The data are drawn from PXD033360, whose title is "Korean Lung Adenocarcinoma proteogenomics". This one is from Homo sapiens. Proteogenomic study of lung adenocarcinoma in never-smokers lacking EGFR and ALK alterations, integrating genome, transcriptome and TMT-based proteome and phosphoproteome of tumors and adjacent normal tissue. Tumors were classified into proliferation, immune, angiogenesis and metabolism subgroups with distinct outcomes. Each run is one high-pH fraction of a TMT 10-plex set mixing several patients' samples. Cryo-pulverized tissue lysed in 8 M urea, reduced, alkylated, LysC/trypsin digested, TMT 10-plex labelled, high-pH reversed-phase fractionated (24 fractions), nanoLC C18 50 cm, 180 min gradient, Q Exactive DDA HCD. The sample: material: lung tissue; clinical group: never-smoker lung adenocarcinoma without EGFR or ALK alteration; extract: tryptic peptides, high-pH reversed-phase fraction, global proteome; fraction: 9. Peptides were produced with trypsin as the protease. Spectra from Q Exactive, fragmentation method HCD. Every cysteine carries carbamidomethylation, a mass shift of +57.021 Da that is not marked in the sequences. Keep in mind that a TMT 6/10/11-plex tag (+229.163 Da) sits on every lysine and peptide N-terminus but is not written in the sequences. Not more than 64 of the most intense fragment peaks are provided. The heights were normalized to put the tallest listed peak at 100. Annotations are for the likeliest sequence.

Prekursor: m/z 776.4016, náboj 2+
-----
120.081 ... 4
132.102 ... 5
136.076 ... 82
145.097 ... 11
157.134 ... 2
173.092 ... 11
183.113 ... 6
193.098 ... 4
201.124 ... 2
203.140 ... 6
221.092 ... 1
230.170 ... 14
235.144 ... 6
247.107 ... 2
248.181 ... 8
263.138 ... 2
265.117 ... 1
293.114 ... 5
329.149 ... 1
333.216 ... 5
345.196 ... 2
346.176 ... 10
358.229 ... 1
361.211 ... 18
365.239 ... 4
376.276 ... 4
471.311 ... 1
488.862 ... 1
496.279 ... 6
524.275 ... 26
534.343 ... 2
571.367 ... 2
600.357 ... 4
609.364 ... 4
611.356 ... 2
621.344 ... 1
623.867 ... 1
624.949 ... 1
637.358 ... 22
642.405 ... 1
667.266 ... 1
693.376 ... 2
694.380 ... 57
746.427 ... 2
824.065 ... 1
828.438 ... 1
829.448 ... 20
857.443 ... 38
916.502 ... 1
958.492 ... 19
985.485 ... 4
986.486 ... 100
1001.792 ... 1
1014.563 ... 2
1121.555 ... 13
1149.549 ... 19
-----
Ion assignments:
- 132.102: y1
- 203.140: y2
- 361.211: b1
- 524.275: b2
- 637.358: b3
- 694.380: b4
- 857.443: b5
- 986.486: b6
- 1149.549: b7
- 333.216: a1
- 496.279: a2
- 609.364: a3
- 829.448: a5
- 958.492: a6
- 1121.555: a7
- 145.097: internal-TA-CO
- 173.092: internal-TA
- 183.113: internal-VT-H2O
- 193.098: internal-GY-CO
- 201.124: internal-VT
- 221.092: internal-GY
- 235.144: internal-YV-CO
- 263.138: internal-YV
- 265.117: internal-YE-CO
- 293.114: internal-YE
- 136.076: Imm-Y
- 230.170: cleaved tag
Candidate peptides:
1. MYLGYEYVTAI (confidence 99%)
Modified residues: only the fixed ones; Elemental formula: C71[13C]4H111N12[15N]O20S; Precursor error: -0.5 ppm; Explained intensity: 88%; Taxon: Homo sapiens; Specificity: one end was not made by the enzyme; Residues whose order the peaks leave open: V8-T9